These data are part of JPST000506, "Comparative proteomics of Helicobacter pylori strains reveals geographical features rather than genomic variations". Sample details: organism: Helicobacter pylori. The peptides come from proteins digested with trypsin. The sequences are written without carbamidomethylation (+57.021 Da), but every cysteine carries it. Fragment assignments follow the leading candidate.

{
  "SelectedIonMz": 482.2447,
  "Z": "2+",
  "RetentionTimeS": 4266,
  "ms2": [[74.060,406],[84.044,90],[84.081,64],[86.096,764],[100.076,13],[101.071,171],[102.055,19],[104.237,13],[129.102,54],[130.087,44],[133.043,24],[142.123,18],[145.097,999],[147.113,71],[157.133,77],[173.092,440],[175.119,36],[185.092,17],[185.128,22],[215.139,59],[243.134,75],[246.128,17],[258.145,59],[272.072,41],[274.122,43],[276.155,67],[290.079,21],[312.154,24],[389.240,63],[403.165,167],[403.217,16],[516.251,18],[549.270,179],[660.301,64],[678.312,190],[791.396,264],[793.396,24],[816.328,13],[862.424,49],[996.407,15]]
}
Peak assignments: 145.10 a(2), 86.10 Imm-L/I, 173.09 b(2), 74.06 a(1), 791.40 y(6), 678.31 y(5), 549.27 y(4), 403.17 LEC internal, 84.04 Imm-E-H2O, 157.13 AL-CO internal, 243.13 LE internal, 147.11 y(1), 276.16 y(2), 660.30 y(5)-H2O, 84.08 Imm-K-NH3, 389.24 y(3), 258.15 y(2)-H2O, 215.14 LE-CO internal, 129.10 y(1)-H2O, 130.09 y(1)-NH3, 274.12 CL internal, 272.07 EC-H2O internal, 133.04 Imm-C(cam), 185.13 AL internal, 290.08 EC internal, 102.06 Imm-E, 516.25 LECL internal, 246.13 CL-CO internal
Shortlist:
#1 TALECLEK: 99%
Formula: C40H70N10O15S
Mass error: +0.6 ppm
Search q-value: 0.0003
Source protein: Aspartate-semialdehyde dehydrogenase (asd, O25801)
Species: Helicobacter pylori
Observed mass: 962.475 Da
Residues whose order the peaks leave open: T1-A2